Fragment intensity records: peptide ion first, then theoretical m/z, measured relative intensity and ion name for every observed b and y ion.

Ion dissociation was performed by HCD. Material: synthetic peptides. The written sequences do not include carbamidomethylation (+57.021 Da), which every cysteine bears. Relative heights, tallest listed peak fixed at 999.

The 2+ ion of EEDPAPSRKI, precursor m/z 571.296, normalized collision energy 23
259.092=66 (b2)
300.695=30 (y5²⁺)
374.119=291 (b3)
384.740=999 (y7²⁺)
442.253=381 (y8²⁺)
503.330=20 (y4)
505.749=86 (b9²⁺)
506.775=92 (y9²⁺)
542.209=80 (b5)
600.383=350 (y5)
671.420=60 (y6)
768.473=751 (y7)
882.395=24 (b8)
883.500=138 (y8)

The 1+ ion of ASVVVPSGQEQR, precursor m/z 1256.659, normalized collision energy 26
175.119=299 (y1)
303.178=999 (y2)
357.213=207 (b4)
456.282=125 (b5)
617.300=96 (y5)
801.385=299 (y7)
900.453=126 (y8)
1082.548=128 (b11)
1098.590=94 (y10)

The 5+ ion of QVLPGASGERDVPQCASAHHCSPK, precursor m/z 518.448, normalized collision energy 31
147.113=277 (y1)
228.134=480 (b2)
244.166=425 (y2)
331.198=142 (y3)
341.218=437 (b3)
383.177=189 (y6²⁺)
460.536=299 (y12³⁺)
462.211=543 (y8²⁺)
491.228=289 (y4)
495.293=219 (b5)
497.730=667 (y9²⁺)
555.781=184 (b11²⁺)
566.330=136 (b6)
577.745=999 (y10²⁺)
605.315=213 (b12²⁺)
628.287=343 (y5)
641.774=155 (y11²⁺)
645.956=235 (y17³⁺)
653.841=78 (b13²⁺)
654.315=94 (b19³⁺)
674.967=200 (y18³⁺)
690.301=241 (y12²⁺)
698.646=180 (y19³⁺)
717.653=313 (y20³⁺)
739.835=74 (y13²⁺)
750.004=88 (y21³⁺)
753.344=55 (b21³⁺)
765.346=156 (y6)
923.415=237 (y8)

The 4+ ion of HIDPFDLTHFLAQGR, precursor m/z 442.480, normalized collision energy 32
175.119=140 (y1)
232.140=143 (y2)
251.150=158 (b2)
360.199=186 (y3)
366.177=636 (b3)
414.727=526 (y7²⁺)
431.236=372 (y4)
463.230=804 (b4)
465.251=308 (y8²⁺)
521.793=151 (y9²⁺)
538.762=43 (b9²⁺)
544.320=607 (y5)
579.307=459 (y10²⁺)
610.298=71 (b5)
612.296=40 (b10²⁺)
691.389=999 (y6)
725.325=60 (b6)
828.448=277 (y7)
929.495=127 (y8)
939.457=50 (b8)

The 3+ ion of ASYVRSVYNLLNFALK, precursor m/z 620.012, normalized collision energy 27
147.113=90 (y1)
159.076=200 (b2)
260.197=112 (y2)
289.158=6 (b5²⁺)
296.676=10 (y5²⁺)
322.140=30 (b3)
331.234=75 (y3)
332.674=17 (b6²⁺)
353.218=34 (y6²⁺)
382.208=38 (b7²⁺)
409.760=40 (y7²⁺)
421.208=14 (b4)
463.740=41 (b8²⁺)
466.782=10 (y8²⁺)
478.302=105 (y4)
520.762=192 (b9²⁺)
548.313=28 (y9²⁺)
577.304=164 (b10²⁺)
577.309=164 (b5)
592.345=645 (y5)
633.846=15 (b11²⁺)
664.341=66 (b6)
690.867=23 (b12²⁺)
705.429=999 (y6)
719.414=97 (y12²⁺)
763.410=396 (b7)
764.401=168 (b13²⁺)
768.948=243 (y13²⁺)
818.513=339 (y7)
850.480=694 (y14²⁺)
856.462=10 (b15²⁺)
893.996=269 (y15²⁺)
926.473=242 (b8)
932.556=306 (y8)
1040.516=377 (b9)
1095.620=109 (y9)
1153.600=119 (b10)
1266.684=9 (b11)
1380.727=8 (b12)

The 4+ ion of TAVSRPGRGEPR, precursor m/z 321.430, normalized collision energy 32
173.092=66 (b2)
175.119=278 (y1)
256.809=22 (y7³⁺)
272.172=999 (y2)
337.849=83 (b10³⁺)
337.853=83 (y9³⁺)
370.876=268 (y10³⁺)
384.709=208 (y7²⁺)
394.555=348 (y11³⁺)
441.749=245 (b9²⁺)
458.236=109 (y4)

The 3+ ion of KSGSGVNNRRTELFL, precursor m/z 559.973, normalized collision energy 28
132.102=24 (y1)
216.134=25 (b2)
279.170=17 (y2)
516.278=29 (b6)
528.786=3 (b10²⁺)
631.354=3 (y10²⁺)
643.832=8 (b12²⁺)
659.865=14 (y11²⁺)
703.381=23 (y12²⁺)
731.892=278 (y13²⁺)
773.908=15 (b14²⁺)
775.408=999 (y14²⁺)

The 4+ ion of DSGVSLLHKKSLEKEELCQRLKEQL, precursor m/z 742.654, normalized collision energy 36
132.102=443 (y1)
203.066=728 (b2)
260.088=799 (b3)
260.160=260 (y2)
359.156=173 (b4)
389.203=117 (y3)
517.298=145 (y4)
594.332=244 (y9²⁺)
672.356=119 (b7)
720.400=169 (y17³⁺)
766.086=555 (y18³⁺)
787.422=261 (y12²⁺)
803.781=306 (y19³⁺)
841.476=233 (y20³⁺)
851.943=271 (y13²⁺)
870.486=999 (y21³⁺)
908.485=173 (y14²⁺)
914.542=263 (y7)
922.516=402 (y23³⁺)
951.527=203 (y24³⁺)
952.001=416 (y15²⁺)
1016.049=622 (y16²⁺)
1074.572=350 (y8)
1080.096=322 (y17²⁺)
1148.626=360 (y18²⁺)
1187.656=162 (y9)
1316.699=155 (y10)

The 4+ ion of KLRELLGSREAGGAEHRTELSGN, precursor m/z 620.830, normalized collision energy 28
133.061=603 (y1)
190.082=157 (y2)
277.114=78 (y3)
390.198=26 (y4)
457.228=27 (y8²⁺)
654.692=27 (b18³⁺)
684.391=25 (b13²⁺)
697.707=325 (b19³⁺)
719.910=64 (b14²⁺)
735.401=389 (b20³⁺)
764.412=428 (b21³⁺)
776.390=44 (y7)
783.419=999 (b22³⁺)
784.431=193 (b15²⁺)